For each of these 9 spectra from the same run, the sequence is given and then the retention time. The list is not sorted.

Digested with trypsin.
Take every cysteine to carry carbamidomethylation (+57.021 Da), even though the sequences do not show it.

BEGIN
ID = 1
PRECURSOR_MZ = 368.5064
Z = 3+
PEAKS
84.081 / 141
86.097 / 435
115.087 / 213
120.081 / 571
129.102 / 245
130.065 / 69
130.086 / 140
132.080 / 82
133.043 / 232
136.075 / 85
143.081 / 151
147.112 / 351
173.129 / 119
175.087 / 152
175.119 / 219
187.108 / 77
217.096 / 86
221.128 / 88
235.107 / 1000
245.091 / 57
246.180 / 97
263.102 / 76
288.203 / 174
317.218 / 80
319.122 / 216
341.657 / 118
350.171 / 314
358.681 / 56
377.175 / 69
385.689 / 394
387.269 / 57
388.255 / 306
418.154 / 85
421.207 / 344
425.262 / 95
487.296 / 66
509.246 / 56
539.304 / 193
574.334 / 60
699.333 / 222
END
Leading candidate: DFAACNHLR (prob. 0.99)
Peak identities: 86.097 = Imm-L/I, 115.087 = int AA-CO, 120.081 = Imm-F, 133.043 = Imm-C(cam), 143.081 = int AA, 175.119 = y1, 235.107 = a2, 245.091 = b2-H2O, 263.102 = b2, 288.203 = y2, 341.657 = y5-NH3²⁺, 350.171 = y5²⁺, 377.175 = y6-NH3²⁺, 385.689 = y6²⁺, 421.207 = y7²⁺, 425.262 = y3, 539.304 = y4, 699.333 = y5
Retention time: 23.2 min

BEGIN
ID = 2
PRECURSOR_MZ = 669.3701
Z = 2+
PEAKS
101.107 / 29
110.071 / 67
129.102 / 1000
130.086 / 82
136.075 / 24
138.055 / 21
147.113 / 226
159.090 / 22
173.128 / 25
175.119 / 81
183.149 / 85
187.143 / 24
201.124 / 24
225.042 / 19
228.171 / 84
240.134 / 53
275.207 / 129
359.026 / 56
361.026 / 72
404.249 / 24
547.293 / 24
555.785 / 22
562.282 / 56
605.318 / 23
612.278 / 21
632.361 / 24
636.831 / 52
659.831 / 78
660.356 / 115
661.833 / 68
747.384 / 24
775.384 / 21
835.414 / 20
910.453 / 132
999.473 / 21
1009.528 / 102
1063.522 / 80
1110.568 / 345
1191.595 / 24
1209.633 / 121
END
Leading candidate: KVTVYDEVEKK (prob. 0.99)
Peak identities: 101.107 = a1, 129.102 = y1-H2O, 130.086 = y1-NH3, 136.075 = Imm-Y, 147.113 = y1, 173.128 = int VT-CO, 201.124 = int VT, 228.171 = b2, 275.207 = y2, 404.249 = y3, 555.785 = y9²⁺, 605.318 = y10²⁺, 632.361 = y5, 660.356 = precursor-H2O²⁺, 747.384 = y6, 835.414 = b7, 910.453 = y7, 1009.528 = y8, 1063.522 = b9, 1110.568 = y9, 1209.633 = y10
Retention time: 18.1 min

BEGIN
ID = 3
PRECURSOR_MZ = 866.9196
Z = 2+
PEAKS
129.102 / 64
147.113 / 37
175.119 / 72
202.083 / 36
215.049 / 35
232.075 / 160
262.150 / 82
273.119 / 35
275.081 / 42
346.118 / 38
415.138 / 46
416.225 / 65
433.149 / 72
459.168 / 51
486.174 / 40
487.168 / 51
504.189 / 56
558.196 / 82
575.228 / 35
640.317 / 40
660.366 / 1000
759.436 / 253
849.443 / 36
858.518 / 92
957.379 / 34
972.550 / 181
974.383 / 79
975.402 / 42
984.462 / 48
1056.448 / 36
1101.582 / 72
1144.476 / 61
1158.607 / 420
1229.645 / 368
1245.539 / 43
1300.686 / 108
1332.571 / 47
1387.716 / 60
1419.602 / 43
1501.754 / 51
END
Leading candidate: ACNSAAGENVVPTTVSR (prob. 0.99)
Peak identities: 175.119 = y1, 202.083 = int NS, 232.075 = b2, 262.150 = y2, 273.119 = int NSA, 275.081 = int CN, 346.118 = b3, 415.138 = b4-H2O, 433.149 = b4, 486.174 = b5-H2O, 504.189 = b5, 558.196 = b6-NH3, 575.228 = b6, 660.366 = y6, 759.436 = y7, 957.379 = b10-NH3, 972.550 = y9, 1056.448 = b11-NH3, 1101.582 = y10, 1158.607 = y11, 1229.645 = y12, 1300.686 = y13, 1387.716 = y14, 1501.754 = y15
Retention time: 30.0 min

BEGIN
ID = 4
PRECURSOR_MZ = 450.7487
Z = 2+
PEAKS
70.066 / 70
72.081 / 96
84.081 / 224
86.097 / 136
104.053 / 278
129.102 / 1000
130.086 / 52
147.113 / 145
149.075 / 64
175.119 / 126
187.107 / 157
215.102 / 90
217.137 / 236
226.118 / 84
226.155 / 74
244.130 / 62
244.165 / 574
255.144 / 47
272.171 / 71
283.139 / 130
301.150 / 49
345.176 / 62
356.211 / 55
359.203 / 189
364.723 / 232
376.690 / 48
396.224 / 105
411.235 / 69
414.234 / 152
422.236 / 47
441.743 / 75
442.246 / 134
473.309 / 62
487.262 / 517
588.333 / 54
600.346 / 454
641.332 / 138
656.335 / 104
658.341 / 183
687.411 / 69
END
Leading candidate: GDKLQSPR (prob. 0.99)
Peak identities: 70.066 = Imm-P, 84.081 = Imm-K-NH3, 86.097 = Imm-L/I, 175.119 = y1, 255.144 = y2-NH3, 272.171 = y2, 283.139 = b3-H2O, 301.150 = b3, 356.211 = y6-NH3²⁺, 359.203 = y3, 364.723 = y6²⁺, 396.224 = b4-H2O, 414.234 = b4, 422.236 = y7²⁺, 441.743 = precursor-H2O²⁺, 487.262 = y4, 600.346 = y5
Retention time: 10.7 min

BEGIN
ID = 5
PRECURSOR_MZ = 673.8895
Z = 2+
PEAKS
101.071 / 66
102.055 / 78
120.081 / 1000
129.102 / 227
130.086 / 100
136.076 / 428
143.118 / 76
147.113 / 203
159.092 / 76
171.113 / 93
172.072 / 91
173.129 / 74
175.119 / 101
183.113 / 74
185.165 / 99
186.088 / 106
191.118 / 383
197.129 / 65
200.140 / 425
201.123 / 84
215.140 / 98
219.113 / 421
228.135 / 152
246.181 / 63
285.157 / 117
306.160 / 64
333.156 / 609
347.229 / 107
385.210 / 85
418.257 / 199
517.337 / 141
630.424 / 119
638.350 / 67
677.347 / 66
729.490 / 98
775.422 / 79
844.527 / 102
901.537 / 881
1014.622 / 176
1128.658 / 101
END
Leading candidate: FANIGDVIVATVK (prob. 0.99)
Peak identities: 120.081 = Imm-F, 129.102 = y1-H2O, 130.086 = y1-NH3, 143.118 = int IG-CO, 147.113 = y1, 171.113 = int IG, 173.129 = int TV-CO, 183.113 = int TV-H2O, 186.088 = int AN, 191.118 = a2, 200.140 = int NI-CO, 201.123 = int TV, 219.113 = b2, 228.135 = int NI, 246.181 = y2, 285.157 = int NIG, 333.156 = b3, 347.229 = y3, 385.210 = int IGDV, 517.337 = y5, 630.424 = y6, 729.490 = y7, 901.537 = y9, 1014.622 = y10, 1128.658 = y11
Retention time: 54.5 min

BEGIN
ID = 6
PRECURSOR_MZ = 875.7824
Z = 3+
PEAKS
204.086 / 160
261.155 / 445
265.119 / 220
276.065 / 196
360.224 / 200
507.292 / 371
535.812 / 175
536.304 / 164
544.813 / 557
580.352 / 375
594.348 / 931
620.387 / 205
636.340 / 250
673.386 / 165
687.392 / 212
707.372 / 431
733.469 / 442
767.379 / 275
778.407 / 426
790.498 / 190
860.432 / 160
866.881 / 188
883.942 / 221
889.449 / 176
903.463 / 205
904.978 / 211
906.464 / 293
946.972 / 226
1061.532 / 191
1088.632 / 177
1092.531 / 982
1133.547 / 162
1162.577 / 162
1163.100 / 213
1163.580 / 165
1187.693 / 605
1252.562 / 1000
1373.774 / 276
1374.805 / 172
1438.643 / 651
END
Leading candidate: KAIVAHIGPSNVWCGEQAAEFVNK (prob. 0.99)
Peak identities: 261.155 = y2, 360.224 = y3, 507.292 = y4, 535.812 = b11-H2O²⁺, 536.304 = b11-NH3²⁺, 544.813 = b11²⁺, 594.348 = b12²⁺, 620.387 = b6, 636.340 = y5, 687.392 = b13²⁺, 707.372 = y6, 733.469 = b7, 778.407 = y7, 790.498 = b8, 860.432 = b16²⁺, 889.449 = y8-NH3, 906.464 = y8, 1088.632 = b11, 1092.531 = y10, 1133.547 = b21²⁺, 1187.693 = b12, 1252.562 = y11, 1373.774 = b13, 1438.643 = y12
Retention time: 43.1 min

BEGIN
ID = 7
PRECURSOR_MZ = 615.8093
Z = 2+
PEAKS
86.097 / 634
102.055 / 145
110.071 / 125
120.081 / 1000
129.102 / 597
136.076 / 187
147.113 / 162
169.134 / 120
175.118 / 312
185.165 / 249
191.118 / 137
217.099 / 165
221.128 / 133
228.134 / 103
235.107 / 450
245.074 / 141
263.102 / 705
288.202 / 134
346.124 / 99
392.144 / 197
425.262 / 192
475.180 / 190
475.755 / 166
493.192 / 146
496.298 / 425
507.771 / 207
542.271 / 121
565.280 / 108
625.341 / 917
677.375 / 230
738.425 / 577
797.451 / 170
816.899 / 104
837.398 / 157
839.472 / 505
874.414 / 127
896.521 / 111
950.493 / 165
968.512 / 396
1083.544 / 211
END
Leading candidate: FDETIEAHIR (prob. 0.99)
Peak identities: 86.097 = Imm-L/I, 102.055 = Imm-E, 110.071 = Imm-H, 120.081 = Imm-F, 175.118 = y1, 235.107 = a2, 245.074 = int DE, 263.102 = b2, 288.202 = y2, 346.124 = int DET, 392.144 = b3, 425.262 = y3, 475.180 = b4-H2O, 475.755 = y8-H2O²⁺, 493.192 = b4, 496.298 = y4, 542.271 = y9²⁺, 625.341 = y5, 738.425 = y6, 839.472 = y7, 968.512 = y8, 1083.544 = y9
Retention time: 32.3 min

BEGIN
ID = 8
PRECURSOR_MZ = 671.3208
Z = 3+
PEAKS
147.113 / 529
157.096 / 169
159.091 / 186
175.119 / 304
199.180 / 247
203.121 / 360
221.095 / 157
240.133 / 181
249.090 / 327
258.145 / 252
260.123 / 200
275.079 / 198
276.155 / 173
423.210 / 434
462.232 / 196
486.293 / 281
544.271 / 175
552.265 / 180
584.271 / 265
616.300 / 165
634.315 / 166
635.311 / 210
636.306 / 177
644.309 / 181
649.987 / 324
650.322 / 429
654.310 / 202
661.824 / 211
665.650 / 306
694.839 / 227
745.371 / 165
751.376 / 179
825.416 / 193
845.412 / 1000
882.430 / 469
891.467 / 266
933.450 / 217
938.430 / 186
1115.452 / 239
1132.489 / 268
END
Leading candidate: M(ox)TDFIKKGDDPNTAWEK (prob. 0.99)
Peak identities: 147.113 = y1, 159.091 = Imm-W, 221.095 = a2, 249.090 = b2, 258.145 = y2-H2O, 276.155 = y2, 423.210 = y7²⁺, 462.232 = y3, 584.271 = b10²⁺, 616.300 = y5-H2O, 634.315 = y5, 649.987 = precursor-CH4SO³⁺, 650.322 = precursor-CH4SO³⁺ M+1, 665.650 = precursor-NH3³⁺, 694.839 = y12²⁺, 751.376 = y13²⁺, 845.412 = y7, 882.430 = y15²⁺, 1115.452 = y10-NH3, 1132.489 = y10
Retention time: 29.3 min

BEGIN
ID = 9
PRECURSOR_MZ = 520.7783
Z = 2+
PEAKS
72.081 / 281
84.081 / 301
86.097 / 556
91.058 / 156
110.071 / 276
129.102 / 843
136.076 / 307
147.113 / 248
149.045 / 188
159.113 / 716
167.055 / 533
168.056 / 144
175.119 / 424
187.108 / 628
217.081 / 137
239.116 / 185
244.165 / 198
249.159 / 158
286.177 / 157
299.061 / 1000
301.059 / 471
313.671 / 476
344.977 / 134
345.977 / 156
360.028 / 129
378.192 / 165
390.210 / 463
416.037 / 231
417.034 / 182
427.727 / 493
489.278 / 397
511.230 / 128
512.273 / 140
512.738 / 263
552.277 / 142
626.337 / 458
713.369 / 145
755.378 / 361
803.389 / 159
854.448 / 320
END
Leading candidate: SVVEHVGTGR (prob. 0.99)
Peak identities: 72.081 = Imm-V, 110.071 = Imm-H, 159.113 = a2, 175.119 = y1, 187.108 = b2, 286.177 = b3, 313.671 = y6²⁺, 378.192 = y7²⁺, 390.210 = y4, 427.727 = y8²⁺, 489.278 = y5, 552.277 = b5, 626.337 = y6, 755.378 = y7, 854.448 = y8
Retention time: 14.9 min